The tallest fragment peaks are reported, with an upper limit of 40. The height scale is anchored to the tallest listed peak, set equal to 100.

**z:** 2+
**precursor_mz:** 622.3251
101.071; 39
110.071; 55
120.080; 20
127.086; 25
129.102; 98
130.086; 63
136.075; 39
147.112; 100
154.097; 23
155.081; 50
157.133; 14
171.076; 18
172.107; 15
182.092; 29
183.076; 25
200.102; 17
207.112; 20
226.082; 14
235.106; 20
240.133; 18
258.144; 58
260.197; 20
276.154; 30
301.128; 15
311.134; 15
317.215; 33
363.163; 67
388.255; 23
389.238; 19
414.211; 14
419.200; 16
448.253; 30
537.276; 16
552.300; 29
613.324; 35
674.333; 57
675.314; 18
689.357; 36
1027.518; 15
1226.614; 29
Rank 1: QAQNIHYLEK (0.99)
Chemical formula: C55H86N16O17 | Calculated monoisotopic mass: 1242.6357 Da | Bond coverage: 6 of 9 | Neutral mass: 1242.636 Da
Fragment matches:
101.071: a1
110.071: immonium H
129.102: y1-H2O
130.086: y1-NH3
136.075: immonium Y
147.112: y1
172.107: a2
182.092: b2-H2O
183.076: b2-NH3
200.102: b2
258.144: y2-H2O
276.154: y2
301.128: internal HY
311.134: b3-NH3
389.238: y3
414.211: internal IHY
419.200: b7-H2O^2
537.276: b5-H2O
552.300: y4
674.333: b6-H2O
675.314: b6-NH3
689.357: y5
1027.518: y8-NH3

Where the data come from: Digestion of the proteins employed trypsin. Measured on Q Exactive. The peak lists were processed by MaxQuant, which moves fragments of known charge to their 1+ m/z.